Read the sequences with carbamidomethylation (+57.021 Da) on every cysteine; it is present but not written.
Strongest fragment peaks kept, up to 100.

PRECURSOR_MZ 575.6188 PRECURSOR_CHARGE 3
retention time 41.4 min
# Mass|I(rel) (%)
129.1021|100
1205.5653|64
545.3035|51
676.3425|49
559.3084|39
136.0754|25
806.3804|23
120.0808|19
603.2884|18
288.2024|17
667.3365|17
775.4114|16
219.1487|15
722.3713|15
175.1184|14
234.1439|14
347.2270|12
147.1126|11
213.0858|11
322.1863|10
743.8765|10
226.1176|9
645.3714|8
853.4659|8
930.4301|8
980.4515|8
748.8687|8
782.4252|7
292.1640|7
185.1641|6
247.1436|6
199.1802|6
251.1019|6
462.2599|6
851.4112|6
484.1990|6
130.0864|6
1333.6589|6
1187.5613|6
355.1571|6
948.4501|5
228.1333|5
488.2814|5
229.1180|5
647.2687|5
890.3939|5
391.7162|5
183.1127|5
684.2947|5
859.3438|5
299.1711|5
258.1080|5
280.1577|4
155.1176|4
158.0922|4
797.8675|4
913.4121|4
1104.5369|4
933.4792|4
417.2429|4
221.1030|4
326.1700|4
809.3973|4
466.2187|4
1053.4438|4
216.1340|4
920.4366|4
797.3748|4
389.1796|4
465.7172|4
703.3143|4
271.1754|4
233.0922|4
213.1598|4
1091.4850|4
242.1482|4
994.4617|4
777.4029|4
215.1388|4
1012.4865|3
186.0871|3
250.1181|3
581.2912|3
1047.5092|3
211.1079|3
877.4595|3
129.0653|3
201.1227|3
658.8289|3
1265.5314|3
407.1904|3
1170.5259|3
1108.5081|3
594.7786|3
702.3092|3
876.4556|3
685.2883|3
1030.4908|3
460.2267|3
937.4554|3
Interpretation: LN[+0.9840]YKPQEEYPDLSK
Probability: 0.95
PTMs: deamidation on N2
Formula: C78H117N17O27
Precursor error: +2.4 ppm
Bonds covered: 13 of 13
Protein match: Creatine kinase M-type (Ckm, P07310)
Position in protein: 12-25
Taxon: Mus musculus
Order not shown by the fragments: none
Peak assignments: y1 (147.1126) | y2 (234.1439) | y3 (347.2270) | y4 (462.2599) | y5 (559.3084) | y5^2+ (280.1577) | y6 (722.3713) | y7 (851.4112) | y8 (980.4515) | y9 (1108.5081) | y10 (1205.5653) | y10^2+ (603.2884) | y11 (1333.6589) | y11^2+ (667.3365) | y12^2+ (748.8687) | y13^2+ (806.3804) | b2 (229.1180) | y1-18 (129.1021) | y1-17 (130.0864) | y2-18 (216.1340) | y9-17 (1091.4850) | y10-18 (1187.5613) | y10-17^2+ (594.7786) | y11-17^2+ (658.8289) | y13-18^2+ (797.3748) | y13-17^2+ (797.8675) | b2-18 (211.1079) | a2 (201.1227) | int(PDL) (326.1700) | int(N[+0.9840]YK) (407.1904) | int(PQEEY) (647.2687) | imm(Y) (136.0754)

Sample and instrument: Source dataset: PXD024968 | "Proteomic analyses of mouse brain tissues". The sample was taken from Mus musculus. Proteolytic enzyme: trypsin. Fragmentation was carried out by HCD, with Q Exactive HF as the instrument.